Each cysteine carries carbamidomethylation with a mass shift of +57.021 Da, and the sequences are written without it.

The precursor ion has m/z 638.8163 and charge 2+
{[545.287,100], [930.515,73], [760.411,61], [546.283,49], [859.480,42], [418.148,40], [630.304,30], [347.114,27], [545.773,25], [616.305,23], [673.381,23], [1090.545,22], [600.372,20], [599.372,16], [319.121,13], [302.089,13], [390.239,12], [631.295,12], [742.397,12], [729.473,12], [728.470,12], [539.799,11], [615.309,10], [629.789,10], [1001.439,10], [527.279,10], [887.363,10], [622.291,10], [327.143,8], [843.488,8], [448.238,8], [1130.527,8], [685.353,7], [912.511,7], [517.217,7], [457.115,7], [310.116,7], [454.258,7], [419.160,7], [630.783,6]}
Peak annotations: y4 448.238, y5 +P 545.287, y6 +K 673.381, y7 +S 760.411, y8 +V 859.480, y9 +A 930.515, y10 +C 1090.545, y10++ 545.773, b2 +WC 347.114, b3 +A 418.148, b4 +V 517.217, b10 1130.527, y5-H2O 527.279, y7-H2O 742.397, y9-H2O 912.511, a2 319.121, p-NH3++ 630.304
Candidate: WCAVSKPEATK 99%
Molecular formula: C56H89N15O17S; Theoretical neutral mass: 1275.6282 Da; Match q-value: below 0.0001; Order not fixed by the main ion series: E8-T10

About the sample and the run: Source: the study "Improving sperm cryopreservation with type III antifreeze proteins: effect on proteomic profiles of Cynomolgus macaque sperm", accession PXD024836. Washed sperm were sonicated in lysis buffer, and protein was quantified by BCA and digested with trypsin. Peptides were separated on a 25 cm C18 column with a nanoElute UHPLC and analysed label-free on a timsTOF Pro in PASEF mode. Recorded for this sample: organism: Macaca fascicularis; material: sperm. Enzymatic digestion was performed using trypsin. MS instrument: timsTOF Pro.